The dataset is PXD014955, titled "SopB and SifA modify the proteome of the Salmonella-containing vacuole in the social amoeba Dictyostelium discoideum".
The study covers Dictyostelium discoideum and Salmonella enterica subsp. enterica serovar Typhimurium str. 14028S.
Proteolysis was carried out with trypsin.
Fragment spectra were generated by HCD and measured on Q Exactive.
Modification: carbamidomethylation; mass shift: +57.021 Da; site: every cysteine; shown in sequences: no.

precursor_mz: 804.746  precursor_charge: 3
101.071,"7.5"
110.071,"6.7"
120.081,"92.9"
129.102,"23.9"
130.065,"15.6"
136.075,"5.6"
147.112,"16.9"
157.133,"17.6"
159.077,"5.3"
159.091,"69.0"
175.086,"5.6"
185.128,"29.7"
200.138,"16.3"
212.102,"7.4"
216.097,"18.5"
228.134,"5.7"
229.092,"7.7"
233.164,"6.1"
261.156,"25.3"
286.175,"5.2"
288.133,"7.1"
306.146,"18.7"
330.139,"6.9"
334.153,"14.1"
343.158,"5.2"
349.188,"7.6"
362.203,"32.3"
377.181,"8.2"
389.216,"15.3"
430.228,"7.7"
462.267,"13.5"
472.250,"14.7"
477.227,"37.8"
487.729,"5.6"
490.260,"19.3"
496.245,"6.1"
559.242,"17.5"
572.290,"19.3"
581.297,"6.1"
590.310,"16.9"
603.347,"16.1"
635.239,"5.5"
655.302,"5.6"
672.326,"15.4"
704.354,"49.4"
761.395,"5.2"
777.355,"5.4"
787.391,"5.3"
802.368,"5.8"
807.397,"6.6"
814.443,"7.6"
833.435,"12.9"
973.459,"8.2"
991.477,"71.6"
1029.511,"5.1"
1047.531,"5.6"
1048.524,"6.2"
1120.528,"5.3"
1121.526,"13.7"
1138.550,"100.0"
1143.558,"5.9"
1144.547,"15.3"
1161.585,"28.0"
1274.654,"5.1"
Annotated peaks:
- 147.112: y1 +K
- 261.156: y2 +N
- 362.203: y3 +T
- 477.227: y4 +D
- 590.310: y5 +I
- 704.354: y6 +N
- 991.477: y8 +WT
- 496.245: y8++
- 1138.550: y9 +F
- 185.128: b2 +IA
- 286.175: b3 +T
- 490.260: b5 +GF
- 603.347: b6 +I
- 1047.531: b11
- 1161.585: b12 +N
- 1274.654: b13 +I
- 129.102: y1-H2O
- 787.391: y7-H2O
- 973.459: y8-H2O
- 487.729: y8-NH3++
- 1120.528: y9-H2O
- 1121.526: y9-NH3
- 472.250: b5-H2O
- 814.443: b9-H2O
- 1143.558: b12-H2O
- 1144.547: b12-NH3
- 157.133: a2
- 462.267: a5
- 159.077: internal-TG
- 200.138: internal-NI-CO
- 216.097: internal-TN
- 228.134: internal-NI
- 229.092: internal-NN
- 288.133: internal-WT
- 330.139: internal-TNN
- 334.153: internal-FW
- 343.158: internal-NID
- 377.181: internal-ATGF
- 120.081: imm F
- 159.091: imm W
Top candidate: IATGFITGATNNIFWTNIDTNK
Estimated confidence: confident, 99%
Elemental formula: C109H166N28O34; Theoretical neutral mass: 2411.2121 Da; Intensity explained: 80%; Bonds covered: 14 of 21; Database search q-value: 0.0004; From protein: Bifunctional protein argC, mitochondrial (argC, Q54M18); Residues: 470-491; Taxon: Dictyostelium discoideum; Measured neutral mass: 2411.216 Da; Order taken from the database: I1-A2, G4-F5, T7-N11, W15-T16